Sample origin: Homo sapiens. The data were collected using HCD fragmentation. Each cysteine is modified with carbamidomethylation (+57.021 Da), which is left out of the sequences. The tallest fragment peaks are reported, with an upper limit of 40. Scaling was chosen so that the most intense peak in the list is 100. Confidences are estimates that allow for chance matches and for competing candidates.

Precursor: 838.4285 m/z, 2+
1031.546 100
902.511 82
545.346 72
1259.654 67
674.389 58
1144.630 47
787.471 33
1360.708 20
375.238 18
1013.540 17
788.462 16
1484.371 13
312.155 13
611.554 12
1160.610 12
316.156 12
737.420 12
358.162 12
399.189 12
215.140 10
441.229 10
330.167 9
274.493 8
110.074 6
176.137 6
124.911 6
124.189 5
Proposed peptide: SDLTDLEDIEGLTVR
P(correct): 99%
Elemental formula: C70H118N18O29
Calculated mass: 1674.8312 Da
Matched intensity: 83%
Bond coverage: 9 of 14
Measured neutral mass: 1674.842 Da
Stretches of unproven order: S1-L3, G11-L12, T13-R15
Peak assignments:
215.140: internal LT
316.156: b3
330.167: internal DLT
358.162: internal DLE
375.238: y3
399.189: b4-H2O
545.346: y5
674.389: y6
787.471: y7
902.511: y8
1013.540: y9-H2O
1031.546: y9
1144.630: y10
1259.654: y11
1360.708: y12